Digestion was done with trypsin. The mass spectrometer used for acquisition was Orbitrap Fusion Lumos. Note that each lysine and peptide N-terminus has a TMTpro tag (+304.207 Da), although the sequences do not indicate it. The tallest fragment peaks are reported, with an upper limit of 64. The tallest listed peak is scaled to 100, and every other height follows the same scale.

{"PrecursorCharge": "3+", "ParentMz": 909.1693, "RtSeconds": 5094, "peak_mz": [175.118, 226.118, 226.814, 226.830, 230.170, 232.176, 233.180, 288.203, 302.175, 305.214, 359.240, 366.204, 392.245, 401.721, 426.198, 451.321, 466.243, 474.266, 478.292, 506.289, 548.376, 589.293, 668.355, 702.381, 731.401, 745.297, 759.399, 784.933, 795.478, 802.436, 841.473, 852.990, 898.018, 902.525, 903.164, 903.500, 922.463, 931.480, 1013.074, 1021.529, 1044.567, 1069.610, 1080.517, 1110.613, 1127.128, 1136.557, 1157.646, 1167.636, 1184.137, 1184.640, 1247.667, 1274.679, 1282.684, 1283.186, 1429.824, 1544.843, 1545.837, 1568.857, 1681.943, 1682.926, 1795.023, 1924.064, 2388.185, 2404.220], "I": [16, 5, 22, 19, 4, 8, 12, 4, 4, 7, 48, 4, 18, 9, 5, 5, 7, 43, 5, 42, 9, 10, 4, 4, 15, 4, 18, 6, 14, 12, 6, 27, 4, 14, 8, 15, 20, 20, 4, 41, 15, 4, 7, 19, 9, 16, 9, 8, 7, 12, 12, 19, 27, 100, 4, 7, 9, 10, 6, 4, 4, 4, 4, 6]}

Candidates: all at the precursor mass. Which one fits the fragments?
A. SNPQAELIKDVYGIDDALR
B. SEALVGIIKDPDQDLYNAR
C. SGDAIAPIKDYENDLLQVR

It's A: SNPQAELIKDVYGIDDALR.

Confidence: firm
Peak annotations: y1 175.12, y2 288.20, y3 359.24, y4 474.27, y5 589.29, y6 702.38, y7 759.40, y8 922.46, y9 1021.53, y10 1136.56, y11 1568.86, y11^2 784.93, y12 1681.94, y12^2 841.47, y13 1795.02, y13^2 898.02, y14 1924.06, y17^2 1110.61, y18^2 1167.64, b1 392.25, b2 506.29, b4 731.40, b5 802.44, b6 931.48, b7 1044.57, b8 1157.65, b9^2 795.48, b10^2 852.99, b11^2 902.53, b16^2 1184.14, a2 478.29, prec-18^3 903.16, prec-17^3 903.50, internal-PQ 226.12, internal-PQAE 426.20, whole tag 305.21, b16^2 M+1 1184.64